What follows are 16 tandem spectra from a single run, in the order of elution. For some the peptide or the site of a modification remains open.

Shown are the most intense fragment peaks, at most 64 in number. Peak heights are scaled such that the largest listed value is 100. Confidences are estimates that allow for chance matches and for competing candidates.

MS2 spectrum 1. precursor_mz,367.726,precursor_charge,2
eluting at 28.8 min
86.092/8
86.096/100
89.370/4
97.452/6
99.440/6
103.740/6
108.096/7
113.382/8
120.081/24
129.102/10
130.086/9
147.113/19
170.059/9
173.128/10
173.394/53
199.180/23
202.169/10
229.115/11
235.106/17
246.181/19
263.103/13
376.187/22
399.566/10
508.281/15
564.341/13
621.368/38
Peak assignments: nothing assigned
Top candidate: unknown

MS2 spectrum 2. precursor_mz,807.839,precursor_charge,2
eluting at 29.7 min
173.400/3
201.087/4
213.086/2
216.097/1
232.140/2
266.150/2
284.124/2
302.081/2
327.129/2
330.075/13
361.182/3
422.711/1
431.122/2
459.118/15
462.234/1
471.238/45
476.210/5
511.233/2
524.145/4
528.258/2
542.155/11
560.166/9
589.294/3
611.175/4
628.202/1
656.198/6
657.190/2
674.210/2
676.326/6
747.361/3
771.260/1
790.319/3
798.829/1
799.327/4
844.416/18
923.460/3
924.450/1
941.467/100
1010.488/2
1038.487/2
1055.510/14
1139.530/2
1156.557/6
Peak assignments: nothing assigned
Top candidate: unassigned

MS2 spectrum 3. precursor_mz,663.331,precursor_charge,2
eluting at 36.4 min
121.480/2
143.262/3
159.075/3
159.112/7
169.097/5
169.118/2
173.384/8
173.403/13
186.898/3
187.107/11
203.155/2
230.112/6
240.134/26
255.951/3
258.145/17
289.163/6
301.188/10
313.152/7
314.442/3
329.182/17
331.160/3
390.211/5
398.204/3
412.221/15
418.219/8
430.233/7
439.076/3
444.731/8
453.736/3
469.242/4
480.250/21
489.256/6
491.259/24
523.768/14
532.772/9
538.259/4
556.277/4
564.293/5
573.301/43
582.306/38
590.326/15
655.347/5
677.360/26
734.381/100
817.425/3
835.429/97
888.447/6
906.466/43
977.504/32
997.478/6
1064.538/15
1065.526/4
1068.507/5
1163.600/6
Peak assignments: nothing assigned
Top candidate: unassigned

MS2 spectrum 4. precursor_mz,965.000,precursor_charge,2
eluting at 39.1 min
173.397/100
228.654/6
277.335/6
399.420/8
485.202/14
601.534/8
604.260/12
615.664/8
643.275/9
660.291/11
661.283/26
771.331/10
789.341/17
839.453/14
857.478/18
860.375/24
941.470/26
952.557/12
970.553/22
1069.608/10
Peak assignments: nothing assigned
Top candidate: no peptide assigned

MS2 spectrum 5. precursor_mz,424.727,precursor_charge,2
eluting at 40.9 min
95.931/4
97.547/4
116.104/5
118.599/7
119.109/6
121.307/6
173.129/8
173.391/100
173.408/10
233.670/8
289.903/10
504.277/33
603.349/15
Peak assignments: 504.277 -> y4; 603.349 -> y5 +V
Top candidate: SGTVSEIR
Assignment confidence: very likely
Mods: none
Chemical formula: C34H61N11O14
Species: Ferrimicrobium acidiphilum
Residues the ladder does not order: S1-T3, S5-R8

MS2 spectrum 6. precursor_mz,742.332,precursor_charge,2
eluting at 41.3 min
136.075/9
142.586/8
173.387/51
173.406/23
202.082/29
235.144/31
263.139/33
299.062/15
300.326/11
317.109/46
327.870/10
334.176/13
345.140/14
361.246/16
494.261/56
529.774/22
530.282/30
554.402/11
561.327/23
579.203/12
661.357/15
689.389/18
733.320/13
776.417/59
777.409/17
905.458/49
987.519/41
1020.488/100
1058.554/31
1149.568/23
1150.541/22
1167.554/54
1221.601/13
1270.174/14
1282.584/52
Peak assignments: nothing assigned
Top candidate: unassigned

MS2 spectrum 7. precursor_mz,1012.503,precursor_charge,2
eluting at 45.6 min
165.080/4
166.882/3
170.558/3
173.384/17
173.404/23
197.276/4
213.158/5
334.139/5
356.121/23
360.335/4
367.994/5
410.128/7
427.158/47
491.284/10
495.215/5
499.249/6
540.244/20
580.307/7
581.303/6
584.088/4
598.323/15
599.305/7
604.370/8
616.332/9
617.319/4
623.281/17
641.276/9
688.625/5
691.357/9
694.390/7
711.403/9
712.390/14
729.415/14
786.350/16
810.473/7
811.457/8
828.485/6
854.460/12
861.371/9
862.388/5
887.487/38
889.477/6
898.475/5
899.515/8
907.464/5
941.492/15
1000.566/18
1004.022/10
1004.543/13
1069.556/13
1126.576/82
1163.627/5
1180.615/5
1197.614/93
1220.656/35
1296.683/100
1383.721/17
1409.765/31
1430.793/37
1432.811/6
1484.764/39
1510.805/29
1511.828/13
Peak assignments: nothing assigned
Top candidate: unassigned
Seems to contain ions of: IVSNTTIVAGQSSYLSSVAK (2+), giving 213.158 -> b2; 491.284 -> y5; 604.370 -> y6; 616.332 -> b6; 729.415 -> b7; 828.485 -> b8; 854.460 -> y8; 899.515 -> b9; 941.492 -> y9; 1069.556 -> y10; 1126.576 -> y11; 1197.614 -> y12; 1296.683 -> y13; 1409.765 -> y14; 1510.805 -> y15

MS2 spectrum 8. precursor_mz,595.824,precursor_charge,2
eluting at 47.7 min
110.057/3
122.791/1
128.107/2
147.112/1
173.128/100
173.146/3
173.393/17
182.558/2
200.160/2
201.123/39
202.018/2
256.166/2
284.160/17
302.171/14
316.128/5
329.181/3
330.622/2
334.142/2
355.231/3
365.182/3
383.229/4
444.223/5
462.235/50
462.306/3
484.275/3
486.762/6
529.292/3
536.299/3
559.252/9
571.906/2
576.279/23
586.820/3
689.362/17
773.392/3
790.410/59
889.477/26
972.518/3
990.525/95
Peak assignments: nothing assigned
Top candidate: no reliable match

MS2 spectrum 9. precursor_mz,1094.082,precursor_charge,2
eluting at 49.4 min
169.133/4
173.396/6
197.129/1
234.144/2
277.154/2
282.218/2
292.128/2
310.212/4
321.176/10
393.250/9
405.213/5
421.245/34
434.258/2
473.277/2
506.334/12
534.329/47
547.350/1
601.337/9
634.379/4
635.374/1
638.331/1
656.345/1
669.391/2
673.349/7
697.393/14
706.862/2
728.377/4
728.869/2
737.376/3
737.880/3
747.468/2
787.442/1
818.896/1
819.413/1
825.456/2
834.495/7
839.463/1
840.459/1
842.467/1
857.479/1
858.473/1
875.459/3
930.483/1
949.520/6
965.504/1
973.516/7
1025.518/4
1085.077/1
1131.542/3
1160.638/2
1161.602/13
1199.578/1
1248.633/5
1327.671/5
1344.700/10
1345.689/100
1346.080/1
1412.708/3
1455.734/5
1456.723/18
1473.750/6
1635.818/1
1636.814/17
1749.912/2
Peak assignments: nothing assigned
Top candidate: not identified
Seems to contain ions of: QLPVIYQPSPDNSISLISSK (2+), giving 234.144 -> y2; 321.176 -> y3; 434.258 -> y4; 634.379 -> y6; 834.495 -> y8; 1344.700 -> y13; 1635.818 -> y15

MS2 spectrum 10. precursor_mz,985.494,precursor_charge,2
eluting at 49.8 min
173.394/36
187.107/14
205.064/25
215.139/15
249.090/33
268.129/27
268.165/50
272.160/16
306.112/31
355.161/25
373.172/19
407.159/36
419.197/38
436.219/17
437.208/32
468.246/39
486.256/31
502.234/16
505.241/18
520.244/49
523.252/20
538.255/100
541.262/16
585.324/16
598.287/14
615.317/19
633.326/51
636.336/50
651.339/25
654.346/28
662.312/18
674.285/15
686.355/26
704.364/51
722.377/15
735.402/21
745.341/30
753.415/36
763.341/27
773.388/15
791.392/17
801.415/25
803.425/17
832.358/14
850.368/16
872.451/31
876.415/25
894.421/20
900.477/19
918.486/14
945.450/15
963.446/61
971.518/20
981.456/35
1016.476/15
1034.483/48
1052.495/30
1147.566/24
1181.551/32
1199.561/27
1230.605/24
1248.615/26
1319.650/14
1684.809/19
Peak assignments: nothing assigned
Top candidate: no confident match

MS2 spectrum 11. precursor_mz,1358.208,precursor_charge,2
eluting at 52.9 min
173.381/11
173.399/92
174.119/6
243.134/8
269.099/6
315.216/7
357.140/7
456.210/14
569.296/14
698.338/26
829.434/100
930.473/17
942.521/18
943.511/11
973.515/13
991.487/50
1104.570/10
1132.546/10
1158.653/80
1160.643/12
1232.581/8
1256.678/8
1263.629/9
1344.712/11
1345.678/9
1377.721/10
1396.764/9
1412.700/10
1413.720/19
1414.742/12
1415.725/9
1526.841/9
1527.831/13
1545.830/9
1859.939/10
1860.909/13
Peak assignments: nothing assigned
Top candidate: no reliable match

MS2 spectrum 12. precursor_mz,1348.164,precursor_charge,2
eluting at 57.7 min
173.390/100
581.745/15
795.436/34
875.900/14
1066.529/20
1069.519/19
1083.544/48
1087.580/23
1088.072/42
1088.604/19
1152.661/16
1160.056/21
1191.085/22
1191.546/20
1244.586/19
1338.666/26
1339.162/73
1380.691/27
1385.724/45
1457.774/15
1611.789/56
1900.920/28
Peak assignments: nothing assigned
Top candidate: none found

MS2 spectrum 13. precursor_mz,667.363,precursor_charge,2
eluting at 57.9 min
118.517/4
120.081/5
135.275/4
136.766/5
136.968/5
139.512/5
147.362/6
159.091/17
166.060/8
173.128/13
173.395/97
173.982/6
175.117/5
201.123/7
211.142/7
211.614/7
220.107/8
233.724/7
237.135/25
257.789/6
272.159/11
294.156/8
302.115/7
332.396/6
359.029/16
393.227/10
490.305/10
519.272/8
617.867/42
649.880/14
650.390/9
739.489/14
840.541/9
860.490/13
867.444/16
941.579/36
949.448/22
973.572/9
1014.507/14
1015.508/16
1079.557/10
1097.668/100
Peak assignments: 490.305 -> y4; 860.490 -> y7 +LEQ; 973.572 -> y8 +L; 201.123 -> b2 +SI; 173.128 -> a2; 120.081 -> immonium F
Top candidate: SIC(cam)LLEQPFVK
Assignment confidence: likely
Further peaks fit a co-eluting peptide: VHGVTTPVIVGVR (2+), giving 175.117 -> y1; 237.135 -> b2; 294.156 -> b3; 393.227 -> b4; 941.579 -> y9; 1097.668 -> y11

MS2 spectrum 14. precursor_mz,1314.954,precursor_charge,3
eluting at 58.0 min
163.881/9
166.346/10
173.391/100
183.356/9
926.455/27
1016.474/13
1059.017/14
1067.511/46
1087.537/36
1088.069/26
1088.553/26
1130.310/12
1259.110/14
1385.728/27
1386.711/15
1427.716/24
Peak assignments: nothing assigned
Top candidate: none found

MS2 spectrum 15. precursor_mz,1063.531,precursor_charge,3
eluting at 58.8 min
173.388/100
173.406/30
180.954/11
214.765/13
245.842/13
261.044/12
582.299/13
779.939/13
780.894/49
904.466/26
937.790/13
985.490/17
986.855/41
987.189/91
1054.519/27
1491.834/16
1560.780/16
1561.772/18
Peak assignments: nothing assigned
Top candidate: unknown

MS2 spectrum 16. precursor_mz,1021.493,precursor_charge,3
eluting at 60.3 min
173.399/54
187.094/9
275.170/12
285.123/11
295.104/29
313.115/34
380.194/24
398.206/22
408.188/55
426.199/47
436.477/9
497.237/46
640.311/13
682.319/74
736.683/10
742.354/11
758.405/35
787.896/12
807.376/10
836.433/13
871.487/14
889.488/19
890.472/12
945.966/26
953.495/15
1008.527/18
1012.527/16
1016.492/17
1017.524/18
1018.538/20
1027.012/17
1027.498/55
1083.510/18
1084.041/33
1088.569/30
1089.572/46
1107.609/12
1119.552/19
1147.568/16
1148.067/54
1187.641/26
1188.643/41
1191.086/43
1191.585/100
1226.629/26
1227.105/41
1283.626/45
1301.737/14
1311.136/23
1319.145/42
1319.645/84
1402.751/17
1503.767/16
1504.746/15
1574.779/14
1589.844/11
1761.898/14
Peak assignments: nothing assigned
Top candidate: unidentified

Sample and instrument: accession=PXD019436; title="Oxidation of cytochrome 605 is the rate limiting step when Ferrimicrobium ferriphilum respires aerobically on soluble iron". Origin (species): Ferrimicrobium acidiphilum DSM 19497. Recorded for this sample: run type: fraction series; strain: DSM 19497; material: cells; fraction: basic reverse phase fraction 12. Protease for the digest: trypsin. Fragmentation by HCD; spectra measured on Orbitrap Fusion.